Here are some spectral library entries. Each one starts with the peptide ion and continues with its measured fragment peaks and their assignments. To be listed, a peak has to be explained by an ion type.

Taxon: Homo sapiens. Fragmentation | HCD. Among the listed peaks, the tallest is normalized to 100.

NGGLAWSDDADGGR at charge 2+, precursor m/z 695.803
155.045 / 3 <b2-NH3>;
159.092 / 9 <Imm-W>;
172.072 / 45 <b2>;
175.118 / 4 <y1>;
212.066 / 13 <b3-NH3>;
228.134 / 3 <internal GGL>;
229.093 / 78 <b3>;
258.123 / 3 <internal AW>;
289.162 / 47 <y3>;
299.171 / 3 <internal GGLA>;
314.182 / 6 <a4>;
325.150 / 10 <b4-NH3>;
342.178 / 25 <b4>;
396.188 / 12 <b5-NH3>;
404.190 / 3 <y4>;
413.215 / 10 <b5>;
475.226 / 26 <y5>;
582.268 / 4 <b6-NH3>;
590.254 / 24 <y6>;
705.283 / 19 <y7>;
792.311 / 90 <y8>;
960.379 / 4 <y9-H2O>;
978.391 / 100 <y9>;
1049.430 / 92 <y10>
Reliability: 99%

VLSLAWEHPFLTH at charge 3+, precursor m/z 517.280
110.072 / 30 <Imm-H>;
120.081 / 12 <Imm-F>;
156.077 / 57 <y1>;
159.092 / 20 <Imm-W>;
173.129 / 44 <internal LS-CO>;
185.165 / 100 <a2>;
201.124 / 32 <internal LS>;
213.160 / 32 <b2>;
239.114 / 6 <y2-H2O>;
245.129 / 7 <internal PF>;
257.125 / 24 <y2>;
258.124 / 10 <internal AW>;
267.108 / 6 <internal EH>;
272.160 / 11 <internal SLA>;
282.181 / 6 <b3-H2O>;
300.191 / 7 <b3>;
307.668 / 5 <y5^2+>;
370.210 / 7 <y3>;
376.198 / 7 <y6^2+>;
453.186 / 8 <internal WEH>;
459.264 / 8 <internal PFLT>;
533.759 / 17 <y8^2+>;
569.276 / 27 <y9^2+>;
596.322 / 9 <y5-H2O>;
614.331 / 54 <y5>;
625.822 / 9 <y10^2+>;
669.336 / 29 <y11^2+>;
725.875 / 7 <y12^2+>;
733.383 / 14 <y6-H2O>;
751.390 / 24 <y6>;
862.427 / 7 <y7-H2O>;
880.427 / 15 <y7>;
1066.513 / 13 <y8>;
1137.547 / 16 <y9>
Reliability: 90%

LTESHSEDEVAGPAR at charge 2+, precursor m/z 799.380
110.072 / 23 <Imm-H>;
169.097 / 5 <internal PA>;
175.119 / 20 <y1>;
187.144 / 4 <a2>;
197.103 / 4 <internal SH-CO>;
197.130 / 8 <b2-H2O>;
215.140 / 5 <b2>;
225.099 / 22 <internal SH>;
297.156 / 5 <internal AGPA>;
326.173 / 7 <b3-H2O>;
343.209 / 4 <y3>;
383.210 / 4 <y4-NH3>;
400.232 / 25 <y4>;
471.270 / 31 <y5>;
540.283 / 7 <a5>;
550.261 / 6 <b5-H2O>;
568.274 / 15 <b5>;
570.335 / 21 <y6>;
575.267 / 18 <y11-H2O^2+>;
584.277 / 20 <y11^2+>;
618.786 / 6 <y12-H2O^2+>;
627.794 / 7 <y12^2+>;
692.312 / 5 <y13^2+>;
699.381 / 33 <y7>;
742.828 / 4 <y14^2+>;
790.378 / 29 <precursor-H2O^2+>;
814.406 / 33 <y8>;
943.457 / 36 <y9>;
1012.462 / 5 <y10-H2O>;
1030.483 / 100 <y10>;
1167.535 / 27 <y11>;
1254.566 / 8 <y12>
Reliability: 99%